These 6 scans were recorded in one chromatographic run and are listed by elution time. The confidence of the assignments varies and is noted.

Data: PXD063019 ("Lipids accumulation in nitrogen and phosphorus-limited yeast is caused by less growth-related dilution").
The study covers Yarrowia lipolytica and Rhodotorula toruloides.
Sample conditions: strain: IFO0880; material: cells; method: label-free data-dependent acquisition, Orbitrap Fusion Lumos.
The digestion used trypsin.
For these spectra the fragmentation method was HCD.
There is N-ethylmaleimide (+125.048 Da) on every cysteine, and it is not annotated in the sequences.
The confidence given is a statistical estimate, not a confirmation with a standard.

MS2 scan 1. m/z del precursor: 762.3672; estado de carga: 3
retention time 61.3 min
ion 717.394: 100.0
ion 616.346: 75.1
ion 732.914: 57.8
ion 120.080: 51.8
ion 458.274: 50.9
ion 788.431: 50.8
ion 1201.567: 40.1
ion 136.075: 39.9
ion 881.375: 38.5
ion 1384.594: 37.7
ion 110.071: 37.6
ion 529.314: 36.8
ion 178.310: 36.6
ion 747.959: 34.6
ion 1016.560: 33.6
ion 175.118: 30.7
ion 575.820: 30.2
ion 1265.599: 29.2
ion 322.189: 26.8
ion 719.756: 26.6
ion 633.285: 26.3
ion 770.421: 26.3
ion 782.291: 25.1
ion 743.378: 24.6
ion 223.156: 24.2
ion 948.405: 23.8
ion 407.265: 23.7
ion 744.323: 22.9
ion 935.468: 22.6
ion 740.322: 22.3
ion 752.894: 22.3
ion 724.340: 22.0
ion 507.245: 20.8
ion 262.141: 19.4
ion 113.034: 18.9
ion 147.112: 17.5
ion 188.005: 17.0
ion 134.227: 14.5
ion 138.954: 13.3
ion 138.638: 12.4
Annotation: [(175.118, "y(1) +R"), (458.274, "y(4) +PSV"), (529.314, "y(5) +A"), (616.346, "y(6) +S"), (717.394, "y(7) +T"), (788.431, "y(8) +A"), (782.291, "b(7)"), (881.375, "b(8) +V"), (1384.594, "b(13)"), (770.421, "y(8)-H2O"), (110.071, "H immonium")]
Best match: THDPDSEVSSTLDLATSAPSVR
Match confidence: 90%

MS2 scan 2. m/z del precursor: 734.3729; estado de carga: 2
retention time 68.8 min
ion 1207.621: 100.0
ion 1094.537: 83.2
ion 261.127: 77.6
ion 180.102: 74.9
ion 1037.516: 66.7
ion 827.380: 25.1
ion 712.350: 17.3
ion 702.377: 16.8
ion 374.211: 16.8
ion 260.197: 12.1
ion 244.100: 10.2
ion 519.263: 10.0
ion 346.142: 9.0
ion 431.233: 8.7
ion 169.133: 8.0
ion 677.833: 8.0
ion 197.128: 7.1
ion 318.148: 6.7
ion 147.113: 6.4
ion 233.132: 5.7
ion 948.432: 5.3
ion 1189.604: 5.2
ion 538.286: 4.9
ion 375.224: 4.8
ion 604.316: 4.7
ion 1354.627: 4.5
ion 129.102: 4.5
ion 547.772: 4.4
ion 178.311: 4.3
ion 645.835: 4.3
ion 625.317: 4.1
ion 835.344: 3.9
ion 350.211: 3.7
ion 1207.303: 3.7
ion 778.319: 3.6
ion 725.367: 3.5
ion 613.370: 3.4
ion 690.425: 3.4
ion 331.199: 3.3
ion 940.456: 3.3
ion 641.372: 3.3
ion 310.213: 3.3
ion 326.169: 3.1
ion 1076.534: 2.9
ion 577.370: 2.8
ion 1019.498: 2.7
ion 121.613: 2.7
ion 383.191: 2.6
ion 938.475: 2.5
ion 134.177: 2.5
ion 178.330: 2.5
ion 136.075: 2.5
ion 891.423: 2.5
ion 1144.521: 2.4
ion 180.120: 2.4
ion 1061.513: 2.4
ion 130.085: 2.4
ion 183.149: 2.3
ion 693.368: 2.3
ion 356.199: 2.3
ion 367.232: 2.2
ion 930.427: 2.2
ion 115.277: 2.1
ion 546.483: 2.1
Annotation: [(147.113, "y(1) +K"), (260.197, "y(2) +L"), (375.224, "y(3) +D"), (538.286, "y(4) +Y"), (625.317, "y(5) +S"), (712.350, "y(6) +S"), (827.380, "y(7) +D"), (940.456, "y(8) +I"), (1037.516, "y(9) +P"), (519.263, "y(9)(2+)"), (1094.537, "y(10) +G"), (547.772, "y(10)(2+)"), (1207.621, "y(11) +L"), (604.316, "y(11)(2+)"), (677.833, "y(12)(2+) +M(+15.99)"), (261.127, "b(2) +LM(+15.99)"), (374.211, "b(3) +L"), (431.233, "b(4) +G"), (641.372, "b(6) +PI"), (129.102, "y(1)-H2O"), (130.085, "y(1)-NH3"), (1019.498, "y(9)-H2O"), (1076.534, "y(10)-H2O"), (1189.604, "y(11)-H2O"), (645.835, "y(12)-CH4SO(2+)"), (197.128, "b(2)-CH4SO"), (310.213, "b(3)-CH4SO"), (356.199, "b(3)-H2O"), (367.232, "b(4)-CH4SO"), (577.370, "b(6)-CH4SO"), (233.132, "a(2)"), (702.377, "prec-CH4SO(2+)"), (725.367, "prec-H2O(2+)"), (318.148, "internal M(+15.99)LG"), (326.169, "internal PID"), (383.191, "internal GPID"), (136.075, "Y immonium")]
Best match: LM(+15.99)LGPIDSSYDLK
Match confidence: 99%

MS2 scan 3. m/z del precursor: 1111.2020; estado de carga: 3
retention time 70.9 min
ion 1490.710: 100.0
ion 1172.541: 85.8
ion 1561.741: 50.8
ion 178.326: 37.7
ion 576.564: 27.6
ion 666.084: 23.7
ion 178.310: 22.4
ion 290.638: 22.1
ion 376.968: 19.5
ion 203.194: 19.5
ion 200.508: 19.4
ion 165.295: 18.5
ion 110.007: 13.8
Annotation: [(1490.710, "y(13)"), (1561.741, "y(14) +A"), (1172.541, "b(10)")]
Best match: QAWREEETAAPVTTSLAPSEETTWALEEAK
Match confidence: 60%

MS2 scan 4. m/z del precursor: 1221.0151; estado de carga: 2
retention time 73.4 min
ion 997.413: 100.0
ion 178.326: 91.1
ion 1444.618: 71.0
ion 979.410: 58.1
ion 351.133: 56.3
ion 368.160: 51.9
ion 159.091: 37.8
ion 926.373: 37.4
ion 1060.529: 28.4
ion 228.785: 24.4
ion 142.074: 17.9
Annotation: [(368.160, "y(2) +WY"), (1444.618, "y(16)"), (926.373, "b(10)"), (997.413, "b(11) +A"), (979.410, "b(11)-H2O"), (159.091, "W immonium")]
Best match: MGGAGGGFYQAPSYGGAGAGGGSSAWY
Match confidence: 60%

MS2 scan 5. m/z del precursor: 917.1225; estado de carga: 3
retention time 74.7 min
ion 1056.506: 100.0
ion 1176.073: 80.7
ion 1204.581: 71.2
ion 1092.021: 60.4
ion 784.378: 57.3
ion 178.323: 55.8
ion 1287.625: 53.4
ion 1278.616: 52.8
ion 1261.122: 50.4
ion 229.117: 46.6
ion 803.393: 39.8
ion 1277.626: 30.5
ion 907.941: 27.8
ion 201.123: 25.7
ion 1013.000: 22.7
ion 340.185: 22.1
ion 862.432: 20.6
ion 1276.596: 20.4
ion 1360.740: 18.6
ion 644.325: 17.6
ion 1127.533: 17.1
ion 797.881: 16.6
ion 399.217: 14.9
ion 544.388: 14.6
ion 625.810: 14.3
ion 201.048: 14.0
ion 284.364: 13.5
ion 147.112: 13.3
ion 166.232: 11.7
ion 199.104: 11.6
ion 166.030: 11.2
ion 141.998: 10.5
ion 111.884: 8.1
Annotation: [(147.112, "y(1) +K"), (1287.625, "y(14)"), (644.325, "y(14)(2+)"), (862.432, "y(18)(2+)"), (1013.000, "y(20)(2+) +WD"), (1056.506, "y(21)(2+) +S"), (1092.021, "y(22)(2+) +A"), (1127.533, "y(23)(2+) +A"), (1176.073, "y(24)(2+) +P"), (1204.581, "y(25)(2+) +G"), (803.393, "y(25)(3+)"), (1261.122, "y(26)(2+) +L"), (229.117, "b(2) +VE"), (399.217, "b(4) +LG"), (201.123, "a(2)")]
Best match: VELGPAASWDVSLHPGAPQFATAGGEGK
Match confidence: 90%

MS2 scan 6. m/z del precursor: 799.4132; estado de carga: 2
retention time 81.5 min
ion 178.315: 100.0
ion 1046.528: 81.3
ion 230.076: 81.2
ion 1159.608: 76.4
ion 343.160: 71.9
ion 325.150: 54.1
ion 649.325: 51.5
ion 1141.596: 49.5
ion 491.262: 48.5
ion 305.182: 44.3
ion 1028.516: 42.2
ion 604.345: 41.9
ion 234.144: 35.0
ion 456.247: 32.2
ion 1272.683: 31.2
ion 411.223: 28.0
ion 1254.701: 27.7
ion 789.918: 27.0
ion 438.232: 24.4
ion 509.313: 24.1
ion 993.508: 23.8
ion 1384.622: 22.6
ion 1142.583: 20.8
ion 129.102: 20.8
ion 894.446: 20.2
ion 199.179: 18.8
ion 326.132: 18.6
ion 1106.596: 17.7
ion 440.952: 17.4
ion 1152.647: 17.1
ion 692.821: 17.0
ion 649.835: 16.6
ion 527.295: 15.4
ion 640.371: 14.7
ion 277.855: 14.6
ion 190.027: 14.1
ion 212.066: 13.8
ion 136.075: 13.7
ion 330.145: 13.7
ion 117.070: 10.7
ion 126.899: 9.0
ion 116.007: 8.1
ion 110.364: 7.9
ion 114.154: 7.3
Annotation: no assignments
Best match: not identified